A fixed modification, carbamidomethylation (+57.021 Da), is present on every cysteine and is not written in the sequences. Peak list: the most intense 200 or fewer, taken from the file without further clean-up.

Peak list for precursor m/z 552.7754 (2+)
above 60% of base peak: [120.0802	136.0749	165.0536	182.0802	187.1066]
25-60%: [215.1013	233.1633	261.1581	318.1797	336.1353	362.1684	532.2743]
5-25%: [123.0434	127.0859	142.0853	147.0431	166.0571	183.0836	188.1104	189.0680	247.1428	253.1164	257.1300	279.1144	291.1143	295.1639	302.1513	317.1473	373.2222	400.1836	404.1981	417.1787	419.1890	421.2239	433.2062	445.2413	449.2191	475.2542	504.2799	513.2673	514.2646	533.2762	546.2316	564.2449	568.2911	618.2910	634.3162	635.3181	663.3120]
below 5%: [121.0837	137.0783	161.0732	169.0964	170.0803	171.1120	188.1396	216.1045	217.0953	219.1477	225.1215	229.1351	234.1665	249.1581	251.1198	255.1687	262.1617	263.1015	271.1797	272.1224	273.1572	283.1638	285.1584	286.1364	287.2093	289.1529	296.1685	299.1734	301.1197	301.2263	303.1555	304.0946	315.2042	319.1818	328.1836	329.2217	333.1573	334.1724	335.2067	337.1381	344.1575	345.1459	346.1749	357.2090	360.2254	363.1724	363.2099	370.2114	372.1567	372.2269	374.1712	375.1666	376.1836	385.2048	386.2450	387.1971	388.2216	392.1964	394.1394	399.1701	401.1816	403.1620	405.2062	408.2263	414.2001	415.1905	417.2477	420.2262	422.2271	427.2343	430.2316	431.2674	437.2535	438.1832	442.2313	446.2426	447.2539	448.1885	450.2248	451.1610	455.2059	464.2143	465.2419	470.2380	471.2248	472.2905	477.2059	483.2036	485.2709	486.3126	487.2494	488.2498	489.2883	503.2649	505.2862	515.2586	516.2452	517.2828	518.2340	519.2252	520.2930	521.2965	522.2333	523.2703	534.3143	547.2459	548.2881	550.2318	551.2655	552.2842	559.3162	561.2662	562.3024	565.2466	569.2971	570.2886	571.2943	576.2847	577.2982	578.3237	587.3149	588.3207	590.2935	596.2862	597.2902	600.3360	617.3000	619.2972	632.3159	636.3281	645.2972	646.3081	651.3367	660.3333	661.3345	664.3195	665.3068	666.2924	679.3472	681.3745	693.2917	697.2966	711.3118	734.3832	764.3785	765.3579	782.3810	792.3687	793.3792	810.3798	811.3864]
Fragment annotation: 182.08 [y1+] | 295.16 [y2+] | 442.23 [y3+] | 215.10 [b2+] | 362.17 [b3+] | 475.25 [b4+] | 532.27 [b5+] | 663.31 [b6+] | 810.38 [b7+] | 344.16 [b3-H2O+] | 645.30 [b6-H2O+] | 792.37 [b7-H2O+] | 187.11 [a2+] | 334.17 [a3+] | 447.25 [a4+] | 504.28 [a5+] | 635.32 [a6+] | 782.38 [a7+] | 161.07 [int(GM-CO)] | 171.11 [int(LG)] | 189.07 [int(GM)] | 219.15 [int(VF-CO)] | 233.16 [int(FL-CO)] | 247.14 [int(VF)] | 251.12 [int(MF-CO)] | 261.16 [int(FL)] | 279.11 [int(MF)] | 302.15 [int(LGM)] | 318.18 [int(FLG)] | 336.14 [int(GMF)] | 360.23 [int(VFL)] | 392.20 [int(MFL)] | 417.25 [int(VFLG)] | 449.22 [int(FLGM)] | 120.08 [imm(F)] | 136.07 [imm(Y)] | 121.08 [imm(F) iso1] | 137.08 [imm(Y) iso1] | 183.08 [y1+ iso1] | 188.11 [a2+ iso1] | 216.10 [b2+ iso1] | 234.17 [int(FL-CO) iso1] | 262.16 [int(FL) iso1] | 296.17 [y2+ iso1] | 303.16 [int(LGM) iso1] | 319.18 [int(FLG) iso1] | 337.14 [int(GMF) iso1] | 363.17 [b3+ iso1] | 450.22 [int(FLGM) iso1] | 505.29 [a5+ iso1] | 533.28 [b5+ iso1] | 664.32 [b6+ iso1] | 793.38 [b7-H2O+ iso1] | 811.39 [b7+ iso1]
Proposed peptide: DVFLGMFLY
How sure: 99%
Could also be: none close
Calculated monoisotopic mass: 1103.5362 Da; Mass error: +0.1 ppm; Matched intensity: 59%; Bond coverage: 7 of 8; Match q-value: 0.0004; Protein: Albumin (ALB, P02768); Protein positions: 348-356

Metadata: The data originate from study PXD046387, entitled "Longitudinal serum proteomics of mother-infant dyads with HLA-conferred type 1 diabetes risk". This sample is of Homo sapiens origin. Experimental condition: material: cord blood serum; clinical group: HLA-conferred type 1 diabetes risk; time: birth. Proteins were digested with trypsin. Fragmentation by HCD; spectra measured on Q Exactive HF.